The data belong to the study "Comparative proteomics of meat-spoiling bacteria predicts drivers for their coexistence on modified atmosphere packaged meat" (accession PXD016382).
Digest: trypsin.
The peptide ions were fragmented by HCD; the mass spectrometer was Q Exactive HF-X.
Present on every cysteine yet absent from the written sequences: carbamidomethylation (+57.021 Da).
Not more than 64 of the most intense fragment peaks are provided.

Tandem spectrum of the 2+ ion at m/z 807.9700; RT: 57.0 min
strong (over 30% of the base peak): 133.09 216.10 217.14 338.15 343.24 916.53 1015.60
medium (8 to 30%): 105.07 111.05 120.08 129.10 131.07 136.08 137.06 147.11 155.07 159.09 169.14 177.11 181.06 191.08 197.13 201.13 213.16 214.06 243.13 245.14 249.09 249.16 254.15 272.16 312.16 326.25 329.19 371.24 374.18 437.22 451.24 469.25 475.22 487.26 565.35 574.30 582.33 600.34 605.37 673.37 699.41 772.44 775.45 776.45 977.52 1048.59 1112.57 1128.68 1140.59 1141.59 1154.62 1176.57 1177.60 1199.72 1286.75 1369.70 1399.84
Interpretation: SQLSALVPVDYVPVK
Certainty: 99%
PTMs: none
Molecular formula: C75H123N17O22
Calculated monoisotopic mass: 1613.9029 Da
Mass error: +14.0 ppm
Backbone bonds with an ion: 9 of 14
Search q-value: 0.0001
Protein match: Rqc2 homolog RqcH (rqcH, A0A2R8A0A1)
Organism: Carnobacterium divergens
Measured neutral mass: 1613.925 Da
Residues whose order the peaks leave open: S1-Q2, P8-D10, Y11-V12, P13-V14
Peaks accounted for:
- y1, 147.11
- y3, 343.24
- y5, 605.37
- y8, 916.53
- y9, 1015.60
- y10, 1128.68
- y11, 1199.72
- y12, 1286.75
- y13, 1399.84
- b2, 216.10
- b3, 329.19
- b5, 487.26
- b6, 600.34
- b7, 699.41
- y1-18, 129.10
- b3-17, 312.16
- b5-18, 469.25
- b6-18, 582.33
- internal VP-28, 169.14
- internal VP, 197.13
- internal LS, 201.13
- internal LV, 213.16
- internal LSA-18, 254.15
- internal LSA, 272.16
- internal PVDY, 475.22
- internal PVDYV, 574.30
- Y immonium, 136.08